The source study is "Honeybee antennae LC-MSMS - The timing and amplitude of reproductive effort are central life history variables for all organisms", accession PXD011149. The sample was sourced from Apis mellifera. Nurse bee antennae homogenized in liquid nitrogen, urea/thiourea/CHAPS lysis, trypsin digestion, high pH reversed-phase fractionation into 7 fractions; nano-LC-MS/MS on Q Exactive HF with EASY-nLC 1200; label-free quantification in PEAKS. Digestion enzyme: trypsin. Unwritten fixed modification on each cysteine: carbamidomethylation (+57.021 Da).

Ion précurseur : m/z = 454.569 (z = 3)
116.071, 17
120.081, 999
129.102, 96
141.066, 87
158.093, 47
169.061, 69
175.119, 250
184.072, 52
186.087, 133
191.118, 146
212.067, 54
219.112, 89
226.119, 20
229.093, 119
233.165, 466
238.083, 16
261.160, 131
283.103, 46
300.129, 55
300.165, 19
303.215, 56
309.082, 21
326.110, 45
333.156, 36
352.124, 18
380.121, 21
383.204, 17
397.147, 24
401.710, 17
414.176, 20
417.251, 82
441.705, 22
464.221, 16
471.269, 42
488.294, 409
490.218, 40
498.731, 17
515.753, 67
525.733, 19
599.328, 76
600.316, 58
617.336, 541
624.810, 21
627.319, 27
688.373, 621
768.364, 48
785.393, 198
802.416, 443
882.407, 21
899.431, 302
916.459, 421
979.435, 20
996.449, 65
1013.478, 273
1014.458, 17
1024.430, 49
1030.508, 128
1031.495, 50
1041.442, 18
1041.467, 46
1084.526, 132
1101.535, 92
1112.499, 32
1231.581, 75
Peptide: IFANNNAEANKR [very high, 99%]
PTMs: none
Calculated monoisotopic mass: 1360.6848 Da
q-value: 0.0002
Precursor neutral mass: 1360.685 Da
Peaks accounted for: [(120.081, "imm(F)"), (158.093, "y1-17"), (175.119, "y1"), (186.087, "int AN"), (191.118, "int FA-28"), (219.112, "int FA"), (229.093, "int NN"), (233.165, "a2"), (261.160, "b2"), (300.129, "int ANN"), (300.165, "y5-18^2+"), (303.215, "y2"), (333.156, "int FAN"), (401.710, "y7^2+"), (414.176, "int ANNN"), (417.251, "y3"), (471.269, "y4-17"), (488.294, "y4"), (515.753, "y9^2+"), (599.328, "y5-18"), (600.316, "y5-17"), (617.336, "y5"), (624.810, "y11^2+"), (688.373, "y6"), (785.393, "y7-17"), (802.416, "y7"), (899.431, "y8-17"), (916.459, "y8"), (1013.478, "y9-17"), (1030.508, "y9"), (1041.467, "b10-18"), (1084.526, "y10-17"), (1101.535, "y10"), (1231.581, "y11-17")]